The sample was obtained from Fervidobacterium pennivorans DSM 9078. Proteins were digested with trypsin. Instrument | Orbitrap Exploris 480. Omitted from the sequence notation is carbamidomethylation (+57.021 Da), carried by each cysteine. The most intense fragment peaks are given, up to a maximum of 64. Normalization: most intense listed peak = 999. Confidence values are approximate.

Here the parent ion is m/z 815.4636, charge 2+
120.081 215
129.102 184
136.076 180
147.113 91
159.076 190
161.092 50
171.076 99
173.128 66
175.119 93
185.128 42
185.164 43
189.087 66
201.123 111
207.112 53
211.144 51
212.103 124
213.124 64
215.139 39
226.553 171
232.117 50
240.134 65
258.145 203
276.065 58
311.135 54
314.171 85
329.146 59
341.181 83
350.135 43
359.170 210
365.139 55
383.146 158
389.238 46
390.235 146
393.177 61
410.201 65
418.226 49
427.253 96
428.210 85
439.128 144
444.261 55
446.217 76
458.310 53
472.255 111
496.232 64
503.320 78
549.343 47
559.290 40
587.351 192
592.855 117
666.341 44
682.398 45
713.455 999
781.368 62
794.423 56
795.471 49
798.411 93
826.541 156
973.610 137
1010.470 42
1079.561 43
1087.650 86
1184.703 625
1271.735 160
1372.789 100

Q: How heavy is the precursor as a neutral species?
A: It comes to 1628.913 Da, via (m/z − 1.00728) × 2.

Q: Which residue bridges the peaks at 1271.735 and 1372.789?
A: For a gap of 101.054, the match is threonine (T), with residue mass 101.048.

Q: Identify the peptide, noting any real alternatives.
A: TGVTSPNFIPLIGSVK
Posterior probability: 99%

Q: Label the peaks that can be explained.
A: F immonium (120.081), y1-H2O (129.102), y1 (147.113), b2 (159.076), internal TS-CO (161.092), internal TS-H2O (171.076), internal VT-CO (173.128), internal TS (189.087), internal VT (201.123), internal IP (211.144), internal PN (212.103), b3-H2O (240.134), b3 (258.145), b4-H2O (341.181), internal PNF (359.170), y4 (390.235), b5-H2O (428.210), internal PNFI (472.255), y5 (503.320), y11 2+ (592.855), y7 (713.455), y8 (826.541), y9 (973.610), y10 (1087.650), y11 (1184.703), y12 (1271.735), y13 (1372.789)

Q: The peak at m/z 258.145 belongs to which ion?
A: Identity of m/z 258.145: b3 - the first 3 residues (TGV), charge 1+.

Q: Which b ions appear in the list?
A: b2 and b3.

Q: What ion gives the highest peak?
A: Peak m/z 713.455 -> y7: the last 7 residues (PLIGSVK), charge 1+.

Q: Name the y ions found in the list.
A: y1, y4, y5, y7, y8, y9, y10, y11, y12 and y13.